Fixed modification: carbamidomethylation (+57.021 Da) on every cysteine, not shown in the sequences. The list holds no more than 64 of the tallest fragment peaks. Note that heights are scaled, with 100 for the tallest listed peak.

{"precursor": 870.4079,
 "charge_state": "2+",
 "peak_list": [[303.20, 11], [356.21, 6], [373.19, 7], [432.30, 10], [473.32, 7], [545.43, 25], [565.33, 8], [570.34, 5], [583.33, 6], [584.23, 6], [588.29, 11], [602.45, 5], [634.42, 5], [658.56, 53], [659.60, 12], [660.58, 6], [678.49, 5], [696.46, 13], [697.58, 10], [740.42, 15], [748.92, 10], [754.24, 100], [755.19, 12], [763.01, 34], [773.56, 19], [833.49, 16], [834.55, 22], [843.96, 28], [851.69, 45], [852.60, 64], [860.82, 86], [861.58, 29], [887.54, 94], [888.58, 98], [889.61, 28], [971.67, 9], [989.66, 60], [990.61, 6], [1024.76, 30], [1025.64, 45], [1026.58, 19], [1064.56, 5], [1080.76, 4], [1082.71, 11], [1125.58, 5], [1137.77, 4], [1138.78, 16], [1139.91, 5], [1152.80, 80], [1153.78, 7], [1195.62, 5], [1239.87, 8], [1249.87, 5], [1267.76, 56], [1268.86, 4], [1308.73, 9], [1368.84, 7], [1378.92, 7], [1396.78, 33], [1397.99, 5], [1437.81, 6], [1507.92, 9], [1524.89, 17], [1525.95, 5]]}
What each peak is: y2 (303.20), y3 (432.30), y4 (545.43), y5 (658.56), y6 (773.56), y8 (989.66), y9 (1152.80), y10 (1267.76), y10^2+ (634.42), y11 (1396.78), y12 (1524.89), y12^2+ (763.01), b4 (473.32), b5 (588.29), b10 (1195.62), b11 (1308.73), b12 (1437.81), y8-18 (971.67), y10-18 (1249.87), b5-18 (570.34), b9-18 (1064.56), y5 isotope (659.60), y8 isotope (990.61), y9 isotope (1153.78), y10 isotope (1268.86), y12 isotope (1525.95)
Match: SQQEDYESDILEKR [0.99]
Mods: none
Formula: C72H114N20O30
Monoisotopic mass: 1738.8010 Da
Precursor mass error: +0.2 ppm
Bond coverage: 10 of 13
Protein match: Glycine betaine transporter 1 (NWMN_1261, A0A0H3K8I4)
Species: Staphylococcus aureus
Observed mass: 1738.801 Da
Order not shown by the fragments: S1-Q2, E7-S8, K13-R14

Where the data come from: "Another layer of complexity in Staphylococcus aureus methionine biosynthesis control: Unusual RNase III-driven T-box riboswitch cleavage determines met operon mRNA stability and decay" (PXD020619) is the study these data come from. Organism(s): Staphylococcus aureus subsp. aureus str. Newman. The sample: strain: Newman; material: cells; medium: chemically defined medium without methionine; treatment: methionine addition after methionine deprivation; dose: 10 mM methionine. The digesting enzyme was trypsin. MS2 resolution: low (0.5 m/z tolerance).